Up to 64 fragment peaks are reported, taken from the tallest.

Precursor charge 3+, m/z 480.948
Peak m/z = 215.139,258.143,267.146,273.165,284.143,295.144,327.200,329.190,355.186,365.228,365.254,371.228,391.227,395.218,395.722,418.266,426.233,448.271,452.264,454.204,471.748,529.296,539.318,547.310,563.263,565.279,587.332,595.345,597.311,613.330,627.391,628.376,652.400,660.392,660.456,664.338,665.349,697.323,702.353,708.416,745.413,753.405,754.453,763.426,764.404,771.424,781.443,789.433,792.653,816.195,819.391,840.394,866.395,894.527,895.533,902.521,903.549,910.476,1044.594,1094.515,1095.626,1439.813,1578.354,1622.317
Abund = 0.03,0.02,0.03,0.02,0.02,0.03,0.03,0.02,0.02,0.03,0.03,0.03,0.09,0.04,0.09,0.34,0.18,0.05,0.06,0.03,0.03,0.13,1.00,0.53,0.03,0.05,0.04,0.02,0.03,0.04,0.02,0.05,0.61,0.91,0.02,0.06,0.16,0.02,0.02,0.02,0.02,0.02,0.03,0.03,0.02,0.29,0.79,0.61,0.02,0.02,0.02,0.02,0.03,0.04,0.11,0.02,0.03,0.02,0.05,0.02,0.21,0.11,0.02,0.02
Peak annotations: 539.318 = b(5); 660.392 = y(5); 781.443 = b(7); 652.400 = b(6); 789.433 = y(6); 547.310 = y(4); 418.266 = y(3); 771.424 = y(6)-18; 426.233 = b(4); 529.296 = y(4)-18; 391.227 = b(7)^2; 395.218 = y(6)^2; 894.527 = b(8); 763.426 = b(7)-18; 327.200 = a(3); 258.143 = b(2); 902.521 = y(7)
What it could be:
- KEPALLELEGK(hib)K [low]
- KEPALLELEGKK(hib) [very low]
Same sequence; the site is what is uncertain.
Protein: Adenylyl cyclase-associated protein 1 (Cap1, P40124); Protein positions: 316-327; Species: Mus musculus; Measured neutral mass: 1439.822 Da

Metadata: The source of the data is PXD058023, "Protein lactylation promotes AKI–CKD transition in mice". The analysed material came from Mus musculus. Proteolysis was carried out with trypsin. MS instrument: timsTOF Pro. Processing: isotope clusters collapsed and converted to charge 1; other peaks left as measured.